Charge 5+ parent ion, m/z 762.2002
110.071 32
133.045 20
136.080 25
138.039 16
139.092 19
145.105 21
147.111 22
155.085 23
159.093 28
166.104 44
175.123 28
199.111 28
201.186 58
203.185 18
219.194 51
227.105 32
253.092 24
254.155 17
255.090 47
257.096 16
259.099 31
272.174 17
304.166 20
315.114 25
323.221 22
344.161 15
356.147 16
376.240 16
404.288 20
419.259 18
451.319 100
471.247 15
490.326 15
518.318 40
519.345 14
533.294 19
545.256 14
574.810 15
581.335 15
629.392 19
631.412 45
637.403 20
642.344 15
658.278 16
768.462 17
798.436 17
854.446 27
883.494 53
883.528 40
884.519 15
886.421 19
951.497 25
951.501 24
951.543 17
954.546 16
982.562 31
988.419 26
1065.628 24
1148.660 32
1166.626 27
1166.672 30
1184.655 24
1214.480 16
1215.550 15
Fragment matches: 451.319 [y(1)]; 637.403 [y(2)]; 854.446 [y(4)]; 951.501 [y(5)]; 419.259 [b(1)]; 518.318 [b(2)]; 631.412 [b(3)]; 768.462 [b(4)]; 883.494 [b(5)]; 982.562 [b(6)]; 1184.655 [b(8)]; 533.294 [b(7)-H2O++]; 1166.626 [b(8)-H2O]; 490.326 [a(2)]; 315.114 [internal PGC[Carbamidomethyl]]; 110.071 [immonium H]; 159.093 [immonium W]
Matches:
  [iTRAQ8plex]-NVIHDVTTLFPEPFYHAGADEVVPGC[Carbamidomethyl]WK[iTRAQ8plex] (confidence 0.90)
Formula: C162[13C]14H260N42[15N]2O48S | Calculated monoisotopic mass: 3805.9388 Da | Mass error: +6.8 ppm | Matched intensity: 34% | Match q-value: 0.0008 | Observed mass: 3805.965 Da | Order taken from the database: L9-V23, G25-C26

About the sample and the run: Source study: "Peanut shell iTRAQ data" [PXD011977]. The analysed material came from Arachis hypogaea. Sample conditions: run type: fraction series; material: shell; extract: high-pH reversed-phase peptide fraction; itraq channels: mixed treatment conditions. Enzyme: trypsin. Data were collected on TripleTOF 5600.